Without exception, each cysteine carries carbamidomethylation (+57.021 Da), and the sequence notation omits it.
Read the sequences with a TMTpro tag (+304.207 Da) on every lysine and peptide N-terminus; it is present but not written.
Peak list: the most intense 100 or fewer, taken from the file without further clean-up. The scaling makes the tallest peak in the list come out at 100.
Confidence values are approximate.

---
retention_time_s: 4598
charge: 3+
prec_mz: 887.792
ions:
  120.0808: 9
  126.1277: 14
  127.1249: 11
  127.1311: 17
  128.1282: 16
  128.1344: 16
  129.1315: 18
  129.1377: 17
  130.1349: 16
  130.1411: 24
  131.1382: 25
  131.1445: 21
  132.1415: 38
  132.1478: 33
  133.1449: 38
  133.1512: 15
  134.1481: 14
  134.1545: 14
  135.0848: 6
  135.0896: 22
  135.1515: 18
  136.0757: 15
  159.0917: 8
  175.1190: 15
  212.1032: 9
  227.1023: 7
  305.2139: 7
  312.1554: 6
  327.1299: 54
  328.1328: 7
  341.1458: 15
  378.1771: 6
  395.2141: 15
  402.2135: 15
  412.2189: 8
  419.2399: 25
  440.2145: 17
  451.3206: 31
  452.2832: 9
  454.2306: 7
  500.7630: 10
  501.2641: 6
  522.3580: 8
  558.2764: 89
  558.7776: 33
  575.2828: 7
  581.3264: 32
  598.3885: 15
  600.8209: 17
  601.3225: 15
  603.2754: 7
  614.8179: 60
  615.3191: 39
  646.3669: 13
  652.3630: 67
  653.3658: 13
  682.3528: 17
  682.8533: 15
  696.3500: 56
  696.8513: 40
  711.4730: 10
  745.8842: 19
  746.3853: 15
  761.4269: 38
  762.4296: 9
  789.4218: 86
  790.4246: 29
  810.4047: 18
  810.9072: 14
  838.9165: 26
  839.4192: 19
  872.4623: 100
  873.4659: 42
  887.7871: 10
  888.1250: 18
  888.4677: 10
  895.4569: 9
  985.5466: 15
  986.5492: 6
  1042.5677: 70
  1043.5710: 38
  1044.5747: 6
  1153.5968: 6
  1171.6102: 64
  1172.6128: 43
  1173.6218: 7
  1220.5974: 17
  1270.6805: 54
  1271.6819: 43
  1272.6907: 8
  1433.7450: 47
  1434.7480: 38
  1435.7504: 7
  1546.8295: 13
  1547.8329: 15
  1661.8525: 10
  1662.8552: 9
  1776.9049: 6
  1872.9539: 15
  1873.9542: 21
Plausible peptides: {"FEAHPNDLYVEGLPENIPFR": 0.99}
PTMs: only the fixed ones; Elemental formula: C117[13C]7H182N28[15N]2O35; Species: Mus musculus; Observed mass: 2660.354 Da; Order not fixed by the main ion series: P5-N6, P14-E15, N16-I17, P18-F19
Matched peaks: y1 = 175.1190, y3 = 419.2399, y5 = 646.3669, y7 = 872.4623, y8 = 985.5466, y9 = 1042.5677, y10 = 1171.6102, y11 = 1270.6805, y12 = 1433.7450, y13 = 1546.8295, y14 = 1661.8525, y16 = 1872.9539, b1 = 452.2832, b2 = 581.3264, b3 = 652.3630, b4 = 789.4218, b4++ = 395.2141, b6++ = 500.7630, b7++ = 558.2764, b8++ = 614.8179, b9++ = 696.3500, b10++ = 745.8842, b11++ = 810.4047, b12++ = 838.9165, b13++ = 895.4569, y3-NH3 = 402.2135, y10-H2O = 1153.5968, a4 = 761.4269, p+++ = 887.7871, PN internal = 212.1032, PE internal = 227.1023, PND internal = 327.1299, PEN internal = 341.1458, PNDL internal = 440.2145, LPEN internal = 454.2306, PNDLY internal = 603.2754, immonium F = 120.0808, immonium Y = 136.0757, intact tag = 305.2139, tag reporter = 126.1277, tag reporter = 127.1249, tag reporter = 127.1311, tag reporter = 128.1282, tag reporter = 128.1344, tag reporter = 129.1315, tag reporter = 129.1377, tag reporter = 130.1349, tag reporter = 130.1411, tag reporter = 131.1382, tag reporter = 131.1445, tag reporter = 132.1415, tag reporter = 132.1478, tag reporter = 133.1449, tag reporter = 133.1512, tag reporter = 134.1481, tag reporter = 134.1545, tag reporter = 135.1515, PND internal iso1 = 328.1328, b6++ iso1 = 501.2641, b7++ iso1 = 558.7776, b8++ iso1 = 615.3191, b3 iso1 = 653.3658, b9++ iso1 = 696.8513, b10++ iso1 = 746.3853, a4 iso1 = 762.4296, b4 iso1 = 790.4246, b11++ iso1 = 810.9072, b12++ iso1 = 839.4192, y7 iso1 = 873.4659, p+++ iso1 = 888.1250, y8 iso1 = 986.5492, y9 iso1 = 1043.5710, y9 iso2 = 1044.5747, y10 iso1 = 1172.6128, y10 iso2 = 1173.6218, y11 iso1 = 1271.6819, y11 iso2 = 1272.6907, y12 iso1 = 1434.7480, y12 iso2 = 1435.7504, y13 iso1 = 1547.8329, y14 iso1 = 1662.8552, y16 iso1 = 1873.9542

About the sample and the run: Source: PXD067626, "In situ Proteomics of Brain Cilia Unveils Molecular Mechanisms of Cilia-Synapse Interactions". The sample was sourced from Mus musculus. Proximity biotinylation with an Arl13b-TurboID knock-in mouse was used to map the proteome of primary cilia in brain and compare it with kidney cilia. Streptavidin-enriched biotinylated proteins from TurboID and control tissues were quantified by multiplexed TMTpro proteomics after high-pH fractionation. The sample: extract: streptavidin-enriched biotinylated proteins; fraction: fraction 5. Peptides were produced with trypsin as the protease. Fragment ions were generated by HCD.